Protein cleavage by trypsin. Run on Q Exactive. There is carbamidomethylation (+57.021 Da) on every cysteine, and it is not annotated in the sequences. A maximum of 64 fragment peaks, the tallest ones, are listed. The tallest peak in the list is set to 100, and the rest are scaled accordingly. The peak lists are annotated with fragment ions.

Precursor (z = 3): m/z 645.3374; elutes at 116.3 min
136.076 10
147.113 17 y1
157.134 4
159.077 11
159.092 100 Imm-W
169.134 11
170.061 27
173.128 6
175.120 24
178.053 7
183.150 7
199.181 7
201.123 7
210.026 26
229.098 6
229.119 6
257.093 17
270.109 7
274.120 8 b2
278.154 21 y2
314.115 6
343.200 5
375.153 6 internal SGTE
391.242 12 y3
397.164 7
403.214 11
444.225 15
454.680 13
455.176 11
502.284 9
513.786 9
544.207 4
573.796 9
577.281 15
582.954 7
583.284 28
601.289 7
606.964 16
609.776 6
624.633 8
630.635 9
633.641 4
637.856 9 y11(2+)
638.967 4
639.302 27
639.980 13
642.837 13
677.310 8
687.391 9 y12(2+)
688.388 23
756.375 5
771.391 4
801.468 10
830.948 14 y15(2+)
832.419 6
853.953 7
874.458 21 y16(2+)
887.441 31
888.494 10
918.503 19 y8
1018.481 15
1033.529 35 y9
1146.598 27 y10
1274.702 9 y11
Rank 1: WSGTEVKLDGEDLLIMK
Estimated confidence: likely
Also possible: WSGTEVKIDGEDLLIMK, long shot
Precursor neutral mass: 1932.990 Da